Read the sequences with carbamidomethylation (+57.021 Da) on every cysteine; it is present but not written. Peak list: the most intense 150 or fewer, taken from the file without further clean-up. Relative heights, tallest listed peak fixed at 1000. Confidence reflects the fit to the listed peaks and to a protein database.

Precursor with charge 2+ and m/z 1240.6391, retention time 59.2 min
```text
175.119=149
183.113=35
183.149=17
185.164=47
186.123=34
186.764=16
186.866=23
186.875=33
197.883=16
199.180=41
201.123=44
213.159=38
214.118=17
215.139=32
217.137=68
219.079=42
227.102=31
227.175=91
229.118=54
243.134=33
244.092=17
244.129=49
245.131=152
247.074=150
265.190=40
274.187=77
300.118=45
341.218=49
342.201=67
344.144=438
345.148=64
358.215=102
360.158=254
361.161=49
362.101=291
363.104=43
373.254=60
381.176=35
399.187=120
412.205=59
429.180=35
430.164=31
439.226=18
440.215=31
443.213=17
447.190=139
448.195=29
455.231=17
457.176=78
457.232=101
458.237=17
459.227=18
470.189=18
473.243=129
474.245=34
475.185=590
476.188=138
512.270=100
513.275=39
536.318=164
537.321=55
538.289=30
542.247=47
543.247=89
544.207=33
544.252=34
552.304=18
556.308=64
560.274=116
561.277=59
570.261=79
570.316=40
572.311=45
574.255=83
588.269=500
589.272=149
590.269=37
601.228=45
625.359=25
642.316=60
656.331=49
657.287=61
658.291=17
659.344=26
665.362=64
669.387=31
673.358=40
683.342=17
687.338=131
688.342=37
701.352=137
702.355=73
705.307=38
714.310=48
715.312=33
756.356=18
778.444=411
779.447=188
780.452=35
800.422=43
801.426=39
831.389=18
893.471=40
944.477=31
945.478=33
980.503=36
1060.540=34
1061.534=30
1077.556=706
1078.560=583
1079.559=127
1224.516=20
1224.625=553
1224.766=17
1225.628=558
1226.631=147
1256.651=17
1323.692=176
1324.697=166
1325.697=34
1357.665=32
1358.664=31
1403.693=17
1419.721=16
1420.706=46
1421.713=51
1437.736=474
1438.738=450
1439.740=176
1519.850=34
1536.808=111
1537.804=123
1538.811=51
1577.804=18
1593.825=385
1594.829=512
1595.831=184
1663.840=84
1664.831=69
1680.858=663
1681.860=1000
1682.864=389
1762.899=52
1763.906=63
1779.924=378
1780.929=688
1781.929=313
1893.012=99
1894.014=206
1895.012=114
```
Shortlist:
* LDDMLIVSGVNVFPSDIEYVVR - very high, 99%
Formula: C112H178N26O35S | Theoretical neutral mass: 2479.2669 Da | Intensity explained: 87% | Backbone bonds with an ion: 20 of 21 | Measured neutral mass: 2479.264 Da | Order taken from the database: L1-D2
Peak labels: 175.119 y1, 185.164 int. IV-CO, 186.123 int. VN-CO, 199.180 int. LI-CO, 201.123 a2, 213.159 int. IV, 214.118 int. VN, 215.139 int. IE-CO, 217.137 int. ML-CO, 219.079 int. DM-CO, 227.175 int. LI, 229.118 b2, 243.134 int. IE, 244.129 int. VSG, 245.131 int. ML, 247.074 int. DM, 274.187 y2, 300.118 int. PSD, 344.144 b3, 345.148 b3 iso1, 358.215 int. MLI, 360.158 int. DML, 361.161 int. DML iso1, 362.101 int. DDM, 363.104 int. DDM iso1, 373.254 y3, 447.190 a4, 448.195 a4 iso1, 457.176 b4-H2O, 458.237 int. NVFP, 473.243 int. DMLI, 474.245 int. DMLI iso1, 475.185 b4, 476.188 b4 iso1, 536.318 y4, 537.321 y4 iso1, 542.247 int. PSDIE, 560.274 a5, 561.277 a5 iso1, 570.261 b5-H2O, 588.269 b5, 589.272 b5 iso1, 665.362 y5, 673.358 a6, 683.342 b6-H2O, 701.352 b6, 702.355 b6 iso1, 705.307 int. PSDIEY, 778.444 y6, 779.447 y6 iso1, 780.452 y6 iso2, 800.422 b7, 801.426 b7 iso1, 893.471 y7, 944.477 b9, 945.478 b9 iso1, 980.503 y8, 1077.556 y9, 1078.560 y9 iso1, 1079.559 y9 iso2, 1224.625 y10, 1225.628 y10 iso1, 1226.631 y10 iso2, 1256.651 b12, 1323.692 y11, 1324.697 y11 iso1, 1325.697 y11 iso2, 1419.721 y12-H2O, 1420.706 y12-NH3, 1421.713 y12-NH3 iso1, 1437.736 y12, 1438.738 y12 iso1, 1439.740 y12 iso2, 1536.808 y13, 1537.804 y13 iso1, 1538.811 y13 iso2, 1593.825 y14, 1594.829 y14 iso1, 1595.831 y14 iso2, 1663.840 y15-NH3, 1664.831 y15-NH3 iso1, 1680.858 y15, 1681.860 y15 iso1, 1682.864 y15 iso2, 1762.899 y16-NH3, 1763.906 y16-NH3 iso1, 1779.924 y16, 1780.929 y16 iso1, 1781.929 y16 iso2, 1893.012 y17, 1894.014 y17 iso1, 1895.012 y17 iso2

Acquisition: Experimental condition: organism: SEM1b microbial consortium (Ruminiclostridium thermocellum, Coprothermobacter proteolyticus, Methanothermobacter thermautotrophicus and others); material: cells from culture; medium: spruce cellulose medium; time: 18 h. The proteins underwent trypsin digestion. The measurements used Q Exactive as the mass spectrometer and HCD for fragmentation.